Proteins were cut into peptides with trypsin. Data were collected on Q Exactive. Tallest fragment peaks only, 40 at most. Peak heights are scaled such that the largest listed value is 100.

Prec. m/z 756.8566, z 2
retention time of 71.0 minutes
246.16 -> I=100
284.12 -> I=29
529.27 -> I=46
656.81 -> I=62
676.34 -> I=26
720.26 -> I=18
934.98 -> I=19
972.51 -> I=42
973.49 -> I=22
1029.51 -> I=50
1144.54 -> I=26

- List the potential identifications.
  EAPADGPQAFPADAR, 99%

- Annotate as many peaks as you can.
  246.16,y2
284.12,internal PAD
529.27,y5
656.81,y13++
676.34,y6
972.51,y9
1029.51,y10
1144.54,y11

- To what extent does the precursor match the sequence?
  Theory gives m/z 756.8575; the error is then -1.2 ppm.

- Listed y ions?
  y2, y5, y6, y9, y10, y11 and y13.

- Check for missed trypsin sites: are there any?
  There are none.